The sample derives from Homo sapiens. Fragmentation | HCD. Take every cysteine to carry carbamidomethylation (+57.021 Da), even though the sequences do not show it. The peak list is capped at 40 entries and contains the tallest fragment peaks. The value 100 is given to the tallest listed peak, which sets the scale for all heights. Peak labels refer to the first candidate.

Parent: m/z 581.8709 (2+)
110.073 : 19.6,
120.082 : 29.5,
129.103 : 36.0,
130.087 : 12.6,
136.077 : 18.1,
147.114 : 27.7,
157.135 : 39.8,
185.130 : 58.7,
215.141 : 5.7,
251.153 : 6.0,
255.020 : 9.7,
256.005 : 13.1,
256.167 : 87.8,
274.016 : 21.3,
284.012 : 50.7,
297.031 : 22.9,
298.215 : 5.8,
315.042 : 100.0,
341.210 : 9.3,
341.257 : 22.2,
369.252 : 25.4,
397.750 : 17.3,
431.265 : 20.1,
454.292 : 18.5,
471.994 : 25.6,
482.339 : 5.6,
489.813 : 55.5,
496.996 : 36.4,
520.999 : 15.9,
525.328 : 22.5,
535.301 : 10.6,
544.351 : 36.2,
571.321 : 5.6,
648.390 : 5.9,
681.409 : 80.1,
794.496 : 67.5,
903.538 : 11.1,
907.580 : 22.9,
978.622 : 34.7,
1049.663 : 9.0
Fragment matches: y(1) at 147.114; y(4) at 431.265; y(5) at 544.351; y(6) at 681.409; y(6)(2+) at 341.210; y(7) at 794.496; y(7)(2+) at 397.750; y(8) at 907.580; y(8)(2+) at 454.292; y(9) at 978.622; y(9)(2+) at 489.813; y(10) at 1049.663; y(10)(2+) at 525.328; b(2) at 185.130; b(3) at 256.167; b(4) at 369.252; b(5) at 482.339; b(9) at 903.538; y(1)-H2O at 129.103; y(1)-NH3 at 130.087; a(2) at 157.135; a(4) at 341.257; int(LH) at 251.153; int(AIL) at 298.215; immonium H at 110.073
Putative peptide: LAAILHLGNLK
Conf.: confident
PTMs: none; Molecular formula: C54H95N15O13; Calculated mass: 1161.7234 Da; Bonds covered: 9 of 10; Source protein: Unconventional myosin-Id (MYO1D, O94832); Species: Homo sapiens; Residues whose order the peaks leave open: G8-N9